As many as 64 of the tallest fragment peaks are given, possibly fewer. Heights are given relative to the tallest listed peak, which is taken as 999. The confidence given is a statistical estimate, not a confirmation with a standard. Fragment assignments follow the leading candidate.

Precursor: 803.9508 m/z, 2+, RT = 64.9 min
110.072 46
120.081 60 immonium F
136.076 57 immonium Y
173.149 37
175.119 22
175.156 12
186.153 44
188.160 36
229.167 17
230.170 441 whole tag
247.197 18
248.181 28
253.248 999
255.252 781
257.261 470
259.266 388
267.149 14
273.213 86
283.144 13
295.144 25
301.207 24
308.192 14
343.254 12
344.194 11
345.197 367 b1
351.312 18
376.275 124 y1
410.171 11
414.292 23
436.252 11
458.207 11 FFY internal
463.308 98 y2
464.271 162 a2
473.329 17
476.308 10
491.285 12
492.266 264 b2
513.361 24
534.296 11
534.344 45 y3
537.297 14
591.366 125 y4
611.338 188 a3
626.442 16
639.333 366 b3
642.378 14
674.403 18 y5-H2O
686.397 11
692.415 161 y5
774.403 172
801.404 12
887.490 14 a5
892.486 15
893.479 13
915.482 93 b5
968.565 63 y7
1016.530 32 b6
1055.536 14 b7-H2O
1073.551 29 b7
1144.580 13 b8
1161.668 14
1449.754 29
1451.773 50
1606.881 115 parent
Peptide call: [+229.1629]-DFFYITGASK[+229.1629] [confident, 99%]
Error: +3.9 ppm
Cleavages seen: 8 of 9
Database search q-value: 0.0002
Stretches of unproven order: Y4-I5

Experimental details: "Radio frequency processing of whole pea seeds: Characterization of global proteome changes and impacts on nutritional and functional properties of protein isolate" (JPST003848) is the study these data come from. The sample was sourced from Lathyrus oleraceus subsp. oleraceus. Conditions of this sample: material: seed protein isolate. enzyme=trypsin. The data come from Q Exactive.